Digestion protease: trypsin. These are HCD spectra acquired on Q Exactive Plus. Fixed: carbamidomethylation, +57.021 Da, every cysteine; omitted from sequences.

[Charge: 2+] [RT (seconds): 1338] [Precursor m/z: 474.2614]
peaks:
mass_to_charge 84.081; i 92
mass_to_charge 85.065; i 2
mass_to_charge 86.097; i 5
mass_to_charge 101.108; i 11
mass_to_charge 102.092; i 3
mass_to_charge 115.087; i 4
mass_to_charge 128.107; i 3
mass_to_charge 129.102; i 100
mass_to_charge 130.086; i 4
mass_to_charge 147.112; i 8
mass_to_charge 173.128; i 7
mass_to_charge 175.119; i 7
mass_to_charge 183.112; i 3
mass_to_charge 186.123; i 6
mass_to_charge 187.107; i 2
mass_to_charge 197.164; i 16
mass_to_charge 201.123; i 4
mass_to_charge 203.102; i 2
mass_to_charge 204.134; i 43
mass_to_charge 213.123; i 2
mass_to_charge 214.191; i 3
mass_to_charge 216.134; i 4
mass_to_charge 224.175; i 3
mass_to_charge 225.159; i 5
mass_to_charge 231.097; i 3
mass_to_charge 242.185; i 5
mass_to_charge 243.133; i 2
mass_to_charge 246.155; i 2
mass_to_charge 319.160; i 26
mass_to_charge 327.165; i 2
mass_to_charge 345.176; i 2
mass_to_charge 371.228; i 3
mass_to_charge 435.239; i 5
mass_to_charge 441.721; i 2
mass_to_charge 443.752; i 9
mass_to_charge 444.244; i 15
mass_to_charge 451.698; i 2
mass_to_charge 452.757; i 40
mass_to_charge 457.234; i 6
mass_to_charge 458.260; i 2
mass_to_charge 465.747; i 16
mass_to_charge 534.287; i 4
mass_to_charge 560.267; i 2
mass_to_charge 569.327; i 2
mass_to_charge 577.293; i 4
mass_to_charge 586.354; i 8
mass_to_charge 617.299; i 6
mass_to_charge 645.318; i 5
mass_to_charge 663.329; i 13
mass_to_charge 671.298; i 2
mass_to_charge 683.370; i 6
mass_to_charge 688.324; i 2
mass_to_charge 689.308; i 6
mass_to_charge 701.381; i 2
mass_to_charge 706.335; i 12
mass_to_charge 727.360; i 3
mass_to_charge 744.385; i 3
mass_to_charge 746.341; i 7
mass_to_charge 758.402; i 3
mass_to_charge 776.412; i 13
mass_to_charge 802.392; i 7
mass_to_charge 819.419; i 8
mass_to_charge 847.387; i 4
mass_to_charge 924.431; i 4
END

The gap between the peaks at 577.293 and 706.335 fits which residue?
The gap amounts to 129.042; the matching residue is glutamate (E) at residue mass 129.043.

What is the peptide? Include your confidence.
KLEELMGK (90%)

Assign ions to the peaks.
84.081 K-NH3 immonium; 86.097 L/I immonium; 101.108 a1; 129.102 y1-H2O; 130.086 y1-NH3; 147.112 y1; 186.123 y2-H2O; 187.107 y2-NH3; 204.134 y2; 214.191 a2; 224.175 b2-H2O; 225.159 b2-NH3; 242.185 b2; 371.228 b3; 465.747 precursor-NH3++; 560.267 y5-NH3; 577.293 y5; 688.324 y6-H2O; 689.308 y6-NH3; 706.335 y6; 727.360 b6-NH3; 744.385 b6; 802.392 y7-NH3; 819.419 y7

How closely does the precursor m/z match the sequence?
Calc. m/z 474.2652, error -7.9 ppm.

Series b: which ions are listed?
b2, b3 and b6.

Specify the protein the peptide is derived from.
Izumo sperm-egg fusion protein 3 (IZUMO3, Q5VZ72), residues 219 to 226.